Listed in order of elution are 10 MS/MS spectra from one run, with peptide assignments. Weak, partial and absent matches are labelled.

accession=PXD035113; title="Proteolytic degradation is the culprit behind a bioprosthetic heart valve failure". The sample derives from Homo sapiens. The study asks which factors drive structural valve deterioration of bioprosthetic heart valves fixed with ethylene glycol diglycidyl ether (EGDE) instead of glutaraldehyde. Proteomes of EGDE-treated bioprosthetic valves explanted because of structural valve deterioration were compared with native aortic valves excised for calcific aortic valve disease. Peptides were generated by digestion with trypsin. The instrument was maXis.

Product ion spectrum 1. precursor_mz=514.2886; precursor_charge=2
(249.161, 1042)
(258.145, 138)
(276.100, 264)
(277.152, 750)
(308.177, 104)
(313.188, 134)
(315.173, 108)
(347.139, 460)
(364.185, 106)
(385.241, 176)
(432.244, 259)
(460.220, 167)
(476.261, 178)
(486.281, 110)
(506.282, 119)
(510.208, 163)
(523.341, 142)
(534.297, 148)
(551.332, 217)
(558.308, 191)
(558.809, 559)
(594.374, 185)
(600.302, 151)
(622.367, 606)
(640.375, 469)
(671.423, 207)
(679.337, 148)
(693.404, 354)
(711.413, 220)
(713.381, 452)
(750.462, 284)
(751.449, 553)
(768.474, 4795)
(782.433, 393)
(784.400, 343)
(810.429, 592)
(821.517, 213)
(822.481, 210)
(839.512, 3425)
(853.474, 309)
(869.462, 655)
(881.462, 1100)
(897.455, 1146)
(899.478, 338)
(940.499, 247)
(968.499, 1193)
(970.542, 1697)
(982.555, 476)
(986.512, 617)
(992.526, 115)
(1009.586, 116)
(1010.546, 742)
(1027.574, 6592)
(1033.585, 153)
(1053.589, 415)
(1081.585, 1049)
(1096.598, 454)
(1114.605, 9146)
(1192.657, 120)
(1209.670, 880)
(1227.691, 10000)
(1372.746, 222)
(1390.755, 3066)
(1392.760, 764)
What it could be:
1) GMAPRPSLAK | very strong
Modifications: none | Precursor mass error: -1.7 ppm | Explained intensity: 36% | Source protein: Vitronectin (VTN, P04004) | Observed mass: 1026.563 Da
Peaks accounted for: 1027.57 parent+; 768.47 y7+; 839.51 y8+; 970.54 y9+; 881.46 b9+; 249.16 y5-H2O++; 622.37 int. PRPSLA; 810.43 b8+; 751.45 y7-NH3+; 782.43 a8+; 853.47 a9+; 750.46 y7-H2O+; 551.33 int. PRPSL; 822.48 y8-NH3+; 671.42 y6+; 679.34 b7-H2O+

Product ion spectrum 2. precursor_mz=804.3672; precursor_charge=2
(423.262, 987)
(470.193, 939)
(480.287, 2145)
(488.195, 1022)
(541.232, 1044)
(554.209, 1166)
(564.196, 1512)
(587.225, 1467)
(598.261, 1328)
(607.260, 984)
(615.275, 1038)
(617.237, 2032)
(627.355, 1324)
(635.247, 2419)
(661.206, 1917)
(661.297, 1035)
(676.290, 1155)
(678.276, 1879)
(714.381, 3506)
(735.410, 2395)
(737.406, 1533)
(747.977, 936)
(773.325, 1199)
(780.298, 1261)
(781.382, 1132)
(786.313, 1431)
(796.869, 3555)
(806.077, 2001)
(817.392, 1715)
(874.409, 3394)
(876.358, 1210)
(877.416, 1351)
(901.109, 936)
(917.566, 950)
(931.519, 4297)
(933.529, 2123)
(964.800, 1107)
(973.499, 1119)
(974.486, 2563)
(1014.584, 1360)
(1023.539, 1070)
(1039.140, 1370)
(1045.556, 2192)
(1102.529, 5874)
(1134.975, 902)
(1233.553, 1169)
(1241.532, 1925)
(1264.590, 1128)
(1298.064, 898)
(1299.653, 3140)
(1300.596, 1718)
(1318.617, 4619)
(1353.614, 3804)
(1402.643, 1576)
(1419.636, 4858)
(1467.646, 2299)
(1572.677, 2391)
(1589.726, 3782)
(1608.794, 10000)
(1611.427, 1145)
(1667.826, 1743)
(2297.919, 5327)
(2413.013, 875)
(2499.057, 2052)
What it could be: unidentified
Observed mass: 1606.720 Da

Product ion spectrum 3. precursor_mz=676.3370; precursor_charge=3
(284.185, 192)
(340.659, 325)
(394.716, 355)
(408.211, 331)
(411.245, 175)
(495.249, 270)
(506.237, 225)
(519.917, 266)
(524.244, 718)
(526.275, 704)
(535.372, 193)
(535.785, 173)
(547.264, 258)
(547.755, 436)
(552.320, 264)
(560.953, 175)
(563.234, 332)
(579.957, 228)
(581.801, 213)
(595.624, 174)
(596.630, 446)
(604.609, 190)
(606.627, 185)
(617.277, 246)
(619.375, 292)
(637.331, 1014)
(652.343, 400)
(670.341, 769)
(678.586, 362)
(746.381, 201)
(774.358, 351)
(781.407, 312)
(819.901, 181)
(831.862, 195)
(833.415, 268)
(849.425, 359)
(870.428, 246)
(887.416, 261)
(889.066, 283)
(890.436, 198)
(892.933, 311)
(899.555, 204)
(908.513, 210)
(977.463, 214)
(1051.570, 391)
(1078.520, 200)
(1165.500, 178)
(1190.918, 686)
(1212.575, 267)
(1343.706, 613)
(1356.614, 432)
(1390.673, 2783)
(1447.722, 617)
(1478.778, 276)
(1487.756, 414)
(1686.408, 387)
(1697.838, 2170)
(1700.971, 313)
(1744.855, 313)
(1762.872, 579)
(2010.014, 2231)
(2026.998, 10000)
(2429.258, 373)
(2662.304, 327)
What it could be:
1) ELSH[Carbamidomethyl]LPSLYDYSAYRR | weak
Observed mass: 2025.989 Da
Peaks accounted for: 2027.00 parent+; 1390.67 y11+; 1697.84 y13+; 637.33 b5+; 670.34 parent-H2O+++; 524.24 b4+; 652.34 y5+; 849.43 y13++; 408.21 y6++; 892.93 y14++; 1212.58 b10+; 547.26 y8++; 506.24 b4-H2O+; 595.62 y14+++

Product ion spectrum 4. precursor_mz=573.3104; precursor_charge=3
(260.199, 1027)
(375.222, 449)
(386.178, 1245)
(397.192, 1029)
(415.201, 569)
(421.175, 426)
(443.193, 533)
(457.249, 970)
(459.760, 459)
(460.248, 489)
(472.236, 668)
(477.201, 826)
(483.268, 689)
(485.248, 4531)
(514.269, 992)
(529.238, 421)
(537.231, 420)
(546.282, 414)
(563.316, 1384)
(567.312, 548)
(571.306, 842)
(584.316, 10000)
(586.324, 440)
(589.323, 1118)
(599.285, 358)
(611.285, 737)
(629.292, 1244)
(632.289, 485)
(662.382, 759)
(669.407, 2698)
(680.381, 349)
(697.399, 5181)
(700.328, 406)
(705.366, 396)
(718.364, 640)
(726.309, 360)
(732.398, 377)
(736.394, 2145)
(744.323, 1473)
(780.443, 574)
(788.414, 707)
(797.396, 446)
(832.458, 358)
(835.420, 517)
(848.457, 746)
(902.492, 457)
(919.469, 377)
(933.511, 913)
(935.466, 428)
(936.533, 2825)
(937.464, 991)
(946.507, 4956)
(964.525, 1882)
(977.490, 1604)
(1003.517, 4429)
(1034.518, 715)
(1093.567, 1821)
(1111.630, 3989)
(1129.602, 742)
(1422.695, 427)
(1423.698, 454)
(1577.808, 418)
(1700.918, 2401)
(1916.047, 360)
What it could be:
1) NRDVVLT[Dehydrated]TTFVDDIK | weak
2) NRDVVLTT[Dehydrated]TFVDDIK | very weak
3) NRDVVLTTT[Dehydrated]FVDDIK | very weak
Source protein: Complement component C9 (C9, P02748) | Observed mass: 1716.909 Da
Peaks accounted for under the best match: 584.32 b5+; 697.40 b6+; 485.25 b4+; 1003.52 y9-H2O+; 669.41 a6+; 736.39 y6+; 964.53 b9-H2O+; 386.18 b3+; 589.32 y5+; 260.20 y2+; 571.31 y5-H2O+; 477.20 int. FVDD; 1129.60 b10+; 472.24 y4-H2O+; 718.36 y6-H2O+; 780.44 b7+; 567.31 parent-H2O+++; 375.22 y3+; 680.38 b6-NH3+

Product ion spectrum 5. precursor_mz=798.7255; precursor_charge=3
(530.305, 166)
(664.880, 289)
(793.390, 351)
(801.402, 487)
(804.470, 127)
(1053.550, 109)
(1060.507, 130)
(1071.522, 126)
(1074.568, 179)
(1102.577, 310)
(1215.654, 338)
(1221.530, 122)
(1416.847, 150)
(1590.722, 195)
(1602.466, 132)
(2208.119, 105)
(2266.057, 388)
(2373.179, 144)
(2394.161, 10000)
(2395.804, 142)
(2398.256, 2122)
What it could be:
1) KGDTFSC[Carbamidomethyl]MVGH[Carbamidomethyl]EALPLAFTQK | very weak
2) [Carbamidomethyl]-KGDTFSC[Carbamidomethyl]MVGHEALPLAFTQK | very weak
3) KGDTFSC[Carbamidomethyl]M[Carbamidomethyl]VGHEALPLAFTQK | very weak
4) KGD[Carbamidomethyl]TFSC[Carbamidomethyl]MVGHEALPLAFTQK | very weak
Observed mass: 2393.155 Da
Peaks accounted for under the best match: 2394.16 parent+; 2266.06 y20+; 1590.72 b14+; 1060.51 b19++; 804.47 y7+

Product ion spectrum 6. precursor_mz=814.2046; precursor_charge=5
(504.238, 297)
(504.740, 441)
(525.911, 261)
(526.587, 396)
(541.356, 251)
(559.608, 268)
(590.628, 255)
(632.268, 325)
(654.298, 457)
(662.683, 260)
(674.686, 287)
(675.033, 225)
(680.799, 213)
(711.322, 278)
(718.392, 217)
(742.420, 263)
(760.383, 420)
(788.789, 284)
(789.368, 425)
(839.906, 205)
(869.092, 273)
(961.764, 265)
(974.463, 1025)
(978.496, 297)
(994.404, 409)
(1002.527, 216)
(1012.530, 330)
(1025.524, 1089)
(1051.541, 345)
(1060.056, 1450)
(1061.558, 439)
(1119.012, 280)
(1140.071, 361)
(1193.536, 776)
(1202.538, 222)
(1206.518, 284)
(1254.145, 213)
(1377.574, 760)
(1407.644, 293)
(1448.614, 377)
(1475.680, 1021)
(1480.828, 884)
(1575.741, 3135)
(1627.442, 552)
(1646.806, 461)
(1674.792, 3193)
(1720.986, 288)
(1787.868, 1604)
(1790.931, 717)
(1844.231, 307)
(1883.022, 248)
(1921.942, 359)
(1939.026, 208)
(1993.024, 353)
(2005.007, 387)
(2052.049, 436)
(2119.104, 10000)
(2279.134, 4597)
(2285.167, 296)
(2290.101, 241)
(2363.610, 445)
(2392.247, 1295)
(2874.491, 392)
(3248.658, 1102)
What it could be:
1) KAPDAGGC[Carbamidomethyl]LHADPDLGVLC[Carbamidomethyl]PTGC[Carbamidomethyl]Q[Ammonia-loss]LQEALLQQERPIR | very weak
Observed mass: 4065.987 Da
Peaks accounted for: 1674.79 b17+; 1575.74 b16+; 1787.87 b18+; 974.46 b19++; 1480.83 y12+; 1193.54 b12+; 1646.81 y29-H2O++; 2874.49 y25+; 2005.01 y17-H2O+; 1051.54 y18-H2O++; 504.24 b10++; 525.91 b16+++; 541.36 y4+

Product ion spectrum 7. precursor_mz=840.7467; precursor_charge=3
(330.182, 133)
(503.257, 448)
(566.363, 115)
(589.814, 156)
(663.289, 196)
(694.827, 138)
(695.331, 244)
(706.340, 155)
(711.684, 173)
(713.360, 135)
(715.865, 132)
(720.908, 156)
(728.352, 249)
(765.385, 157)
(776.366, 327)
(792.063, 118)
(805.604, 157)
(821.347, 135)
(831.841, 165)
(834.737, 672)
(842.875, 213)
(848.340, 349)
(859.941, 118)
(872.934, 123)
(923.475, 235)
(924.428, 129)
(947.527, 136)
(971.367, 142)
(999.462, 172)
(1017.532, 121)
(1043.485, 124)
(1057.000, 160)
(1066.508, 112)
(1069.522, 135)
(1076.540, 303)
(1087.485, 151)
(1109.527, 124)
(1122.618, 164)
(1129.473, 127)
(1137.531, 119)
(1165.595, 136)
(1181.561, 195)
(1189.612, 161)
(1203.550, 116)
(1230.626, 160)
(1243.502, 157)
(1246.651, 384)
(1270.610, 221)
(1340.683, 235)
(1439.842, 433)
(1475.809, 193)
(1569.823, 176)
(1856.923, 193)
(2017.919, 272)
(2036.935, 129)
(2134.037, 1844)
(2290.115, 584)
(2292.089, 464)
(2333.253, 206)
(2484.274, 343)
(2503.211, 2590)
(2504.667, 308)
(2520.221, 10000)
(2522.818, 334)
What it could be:
1) EVGTPHGIILDSVDAAFIC[Carbamidomethyl]PGSSR, carrying a sodium ion in place of a proton (+21.982 Da) at an undetermined site | weak
Observed mass: 2519.218 Da
Peaks accounted for: 2520.22 parent+; 2134.04 y20+; 834.74 parent-H2O+++; 2292.09 y22+; 503.26 y5+; 776.37 y7+; 728.35 b14++; 663.29 y6+; 694.83 y13++; 1109.53 y21-NH3++; 872.93 b17++; 1137.53 y22-H2O++

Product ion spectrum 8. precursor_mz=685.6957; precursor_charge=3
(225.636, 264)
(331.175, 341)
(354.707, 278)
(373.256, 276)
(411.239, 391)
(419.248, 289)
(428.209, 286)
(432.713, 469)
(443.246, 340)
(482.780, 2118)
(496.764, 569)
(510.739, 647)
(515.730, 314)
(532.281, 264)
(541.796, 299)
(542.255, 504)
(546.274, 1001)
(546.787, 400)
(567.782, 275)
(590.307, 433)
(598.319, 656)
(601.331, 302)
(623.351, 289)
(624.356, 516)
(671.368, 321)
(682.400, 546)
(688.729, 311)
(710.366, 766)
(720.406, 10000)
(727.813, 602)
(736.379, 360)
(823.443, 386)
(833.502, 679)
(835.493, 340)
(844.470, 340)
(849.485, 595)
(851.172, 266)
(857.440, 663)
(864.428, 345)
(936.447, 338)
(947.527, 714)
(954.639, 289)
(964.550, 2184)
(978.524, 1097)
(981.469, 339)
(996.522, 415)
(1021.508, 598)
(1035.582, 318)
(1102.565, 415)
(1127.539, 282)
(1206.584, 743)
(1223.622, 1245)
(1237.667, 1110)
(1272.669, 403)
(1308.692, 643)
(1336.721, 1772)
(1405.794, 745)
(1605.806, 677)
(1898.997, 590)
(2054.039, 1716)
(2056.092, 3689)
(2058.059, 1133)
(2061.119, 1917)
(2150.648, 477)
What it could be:
1) VFKDVFLEM[Oxidation]N[Ammonia-loss]IPYSVVR | weak
Observed mass: 2054.065 Da
Peaks accounted for: 720.41 y6+; 978.52 b8+; 1206.58 y10+; 849.49 b7+; 623.35 y5+; 373.26 y3+

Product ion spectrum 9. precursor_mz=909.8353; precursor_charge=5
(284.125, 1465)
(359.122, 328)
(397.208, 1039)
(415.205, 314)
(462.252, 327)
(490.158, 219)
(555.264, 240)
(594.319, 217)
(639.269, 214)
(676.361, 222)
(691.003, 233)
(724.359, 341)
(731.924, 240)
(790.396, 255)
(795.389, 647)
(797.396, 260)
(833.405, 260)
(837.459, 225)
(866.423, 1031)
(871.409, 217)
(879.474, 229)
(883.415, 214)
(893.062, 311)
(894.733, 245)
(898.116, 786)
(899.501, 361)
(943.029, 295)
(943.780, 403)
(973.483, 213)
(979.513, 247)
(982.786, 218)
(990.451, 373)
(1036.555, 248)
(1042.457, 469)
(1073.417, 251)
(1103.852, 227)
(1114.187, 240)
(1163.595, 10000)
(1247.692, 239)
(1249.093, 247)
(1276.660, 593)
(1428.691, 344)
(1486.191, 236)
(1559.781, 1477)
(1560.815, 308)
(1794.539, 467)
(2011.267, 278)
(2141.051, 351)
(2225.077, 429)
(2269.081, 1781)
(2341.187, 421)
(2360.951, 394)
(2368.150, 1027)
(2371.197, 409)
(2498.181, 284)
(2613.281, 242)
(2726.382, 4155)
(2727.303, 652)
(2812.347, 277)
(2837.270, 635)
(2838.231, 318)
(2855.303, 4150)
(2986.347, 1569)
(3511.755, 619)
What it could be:
1) [Carbamyl]-LKEC[Carbamidomethyl]C[Carbamidomethyl]EKPLLEKSHC[Carbamidomethyl]IAEVENDEMPADLPSLAADFVESK | very weak
Observed mass: 4544.140 Da
Peaks accounted for: 1163.60 y11+; 2855.30 b23+; 2269.08 b18+; 2986.35 b24+; 1559.78 y15+; 284.13 int. PAD; 397.21 b3-NH3+; 866.42 y8+; 2368.15 b19+; 795.39 y7+; 2837.27 b23-H2O+; 1276.66 y12+; 724.36 y6+; 359.12 int. END; 462.25 y4+; 2838.23 b23-NH3+; 979.51 y9+; 1249.09 b20++; 490.16 int. NDEM

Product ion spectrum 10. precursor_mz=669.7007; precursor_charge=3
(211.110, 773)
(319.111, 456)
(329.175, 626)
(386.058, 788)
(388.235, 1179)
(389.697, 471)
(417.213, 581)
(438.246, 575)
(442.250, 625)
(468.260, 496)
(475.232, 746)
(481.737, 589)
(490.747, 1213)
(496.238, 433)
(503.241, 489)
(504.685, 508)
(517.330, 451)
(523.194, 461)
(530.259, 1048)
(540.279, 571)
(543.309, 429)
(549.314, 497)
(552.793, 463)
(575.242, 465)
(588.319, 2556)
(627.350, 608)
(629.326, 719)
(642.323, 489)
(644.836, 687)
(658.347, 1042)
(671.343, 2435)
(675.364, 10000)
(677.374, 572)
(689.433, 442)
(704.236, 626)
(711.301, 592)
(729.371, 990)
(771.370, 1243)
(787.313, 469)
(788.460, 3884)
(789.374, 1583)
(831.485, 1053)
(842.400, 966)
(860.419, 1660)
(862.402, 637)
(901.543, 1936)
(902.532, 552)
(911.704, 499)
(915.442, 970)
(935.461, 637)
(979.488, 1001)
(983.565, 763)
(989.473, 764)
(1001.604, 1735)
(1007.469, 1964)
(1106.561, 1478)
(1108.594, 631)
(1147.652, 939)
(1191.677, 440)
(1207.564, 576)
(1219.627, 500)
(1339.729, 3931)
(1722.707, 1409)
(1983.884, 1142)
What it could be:
1) EKDMALTAFVLISLQEAK | strong
Modifications: none | Precursor mass error: +2.2 ppm | Explained intensity: 45% | Source protein: Complement C3 (C3, P01024) | Observed mass: 2006.080 Da
Peaks accounted for: 675.36 y6+; 788.46 y7+; 1007.47 b9+; 901.54 y8+; 860.42 b8+; 789.37 b7+; 1106.56 b10+; 771.37 b7-H2O+; 658.35 y6-NH3+; 979.49 a9+; 842.40 b8-H2O+; 1147.65 y10+; 989.47 b9-H2O+; 983.57 y9-NH3+; 329.18 y3-H2O+; 417.21 int. MALT; 1219.63 b11+; 575.24 b5+